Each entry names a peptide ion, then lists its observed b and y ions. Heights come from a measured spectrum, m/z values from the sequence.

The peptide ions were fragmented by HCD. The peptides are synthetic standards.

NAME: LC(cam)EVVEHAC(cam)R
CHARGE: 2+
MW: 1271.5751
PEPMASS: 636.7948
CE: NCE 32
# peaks
175.119 : 18% "y1";
274.122 : 63% "b2";
335.150 : 8% "y2";
386.182 : 8% "y6 2+";
403.165 : 55% "b3";
406.187 : 15% "y3";
435.716 : 8% "y7 2+";
502.233 : 20% "b4";
543.246 : 63% "y4";
580.253 : 68% "y9 2+";
672.288 : 66% "y5";
771.357 : 93% "y6";
870.425 : 63% "y7";
999.468 : 100% "y8";
1159.498 : 17% "y9"

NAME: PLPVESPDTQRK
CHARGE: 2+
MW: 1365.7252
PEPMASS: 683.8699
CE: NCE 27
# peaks
211.144 : 8% "b2";
308.197 : 1% "b3";
407.265 : 1% "b4";
480.741 : 2% "y8 2+";
530.275 : 2% "y9 2+";
532.320 : 3% "y4";
536.308 : 2% "b5";
578.801 : 100% "y10 2+";
635.344 : 6% "y11 2+";
744.400 : 7% "y6";
831.432 : 9% "y7";
960.474 : 10% "y8";
1059.543 : 3% "y9";
1156.596 : 18% "y10"

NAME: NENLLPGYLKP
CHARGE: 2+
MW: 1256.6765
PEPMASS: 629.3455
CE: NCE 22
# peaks
116.071 : 37% "y1";
244.093 : 41% "b2";
244.166 : 22% "y2";
358.136 : 20% "b3";
471.220 : 51% "b4";
572.324 : 12% "y10 2+";
577.334 : 5% "y5";
584.304 : 47% "b5";
674.387 : 100% "y6";
787.471 : 27% "y7";
900.555 : 13% "y8";
1014.598 : 27% "y9";
1142.620 : 16% "b10";
1143.641 : 9% "y10"

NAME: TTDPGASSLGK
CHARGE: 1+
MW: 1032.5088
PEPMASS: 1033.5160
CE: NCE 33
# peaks
147.113 : 1% "y1";
204.134 : 5% "y2";
317.218 : 7% "y3";
318.130 : 2% "b3";
404.250 : 13% "y4";
472.204 : 2% "b5";
491.282 : 19% "y5";
543.241 : 8% "b6";
562.320 : 6% "y6";
619.341 : 4% "y7";
630.273 : 8% "b7";
716.394 : 100% "y8";
717.305 : 7% "b8";
830.389 : 5% "b9";
831.421 : 6% "y9"

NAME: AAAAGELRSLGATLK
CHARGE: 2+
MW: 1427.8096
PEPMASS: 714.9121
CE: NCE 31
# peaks
143.081 : 49% "b2";
147.113 : 100% "y1";
214.119 : 75% "b3";
260.197 : 73% "y2";
285.156 : 23% "b4";
342.177 : 6% "b5";
361.245 : 40% "y3";
432.282 : 9% "y4";
470.764 : 3% "b10 2+";
471.220 : 11% "b6";
479.806 : 9% "y9 2+";
489.303 : 25% "y5";
499.275 : 15% "b11 2+";
534.793 : 15% "b12 2+";
544.327 : 4% "y10 2+";
572.838 : 14% "y11 2+";
584.304 : 5% "b7";
585.317 : 20% "b13 2+";
602.387 : 6% "y6";
608.356 : 31% "y12 2+";
641.859 : 2% "b14 2+";
643.875 : 62% "y13 2+";
679.394 : 28% "y14 2+";
689.419 : 10% "y7";
740.405 : 11% "b8";
827.437 : 6% "b9";
845.520 : 7% "y8";
940.521 : 17% "b10";
958.604 : 13% "y9";
997.543 : 10% "b11";
1068.580 : 31% "b12";
1087.647 : 6% "y10";
1144.668 : 26% "y11";
1169.627 : 56% "b13";
1215.706 : 14% "y12";
1282.711 : 42% "b14";
1286.743 : 10% "y13"

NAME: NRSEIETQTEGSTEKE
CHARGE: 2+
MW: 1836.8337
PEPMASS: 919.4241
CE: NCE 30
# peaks
148.060 : 6% "y1";
271.151 : 18% "b2";
276.155 : 100% "y2";
405.198 : 25% "y3";
487.226 : 28% "b4";
506.246 : 21% "y4";
530.257 : 13% "b9 2+";
593.278 : 13% "y5";
600.310 : 42% "b5";
623.289 : 8% "b11 2+";
650.299 : 56% "y6";
729.353 : 61% "b6";
779.342 : 17% "y7";
830.400 : 29% "b7";
845.898 : 11% "b15 2+";
880.389 : 28% "y8";
958.459 : 54% "b8";
1008.448 : 11% "y9";
1059.506 : 24% "b9";
1109.496 : 20% "y10";
1188.549 : 64% "b10";
1238.538 : 19% "y11";
1245.571 : 33% "b11";
1332.603 : 29% "b12";
1351.622 : 8% "y12";
1433.650 : 24% "b13";
1562.693 : 54% "b14"

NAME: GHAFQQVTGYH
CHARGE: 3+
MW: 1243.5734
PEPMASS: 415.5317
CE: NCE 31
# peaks
156.077 : 100% "y1";
195.088 : 25% "b2";
239.108 : 6% "y4 2+";
266.125 : 45% "b3";
271.130 : 18% "b5 2+";
319.140 : 19% "y2";
335.159 : 5% "b6 2+";
376.162 : 28% "y3";
413.193 : 37% "b4";
477.209 : 71% "y4";
541.252 : 29% "b5";
576.278 : 15% "y5";
669.310 : 22% "b6";
704.336 : 1% "y6"

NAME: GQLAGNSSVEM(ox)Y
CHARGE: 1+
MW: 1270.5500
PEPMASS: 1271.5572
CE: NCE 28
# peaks
182.081 : 6% "y1";
186.087 : 30% "b2";
299.171 : 46% "b3";
329.117 : 85% "y2";
370.208 : 35% "b4";
427.230 : 9% "b5";
458.159 : 100% "y3";
541.273 : 28% "b6";
557.228 : 55% "y4";
628.305 : 67% "b7";
644.260 : 49% "y5";
715.337 : 40% "b8";
731.292 : 68% "y6";
814.405 : 79% "b9";
845.335 : 26% "y7";
902.356 : 96% "y8";
943.448 : 67% "b10";
973.393 : 65% "y9";
1086.477 : 51% "y10";
1090.483 : 36% "b11"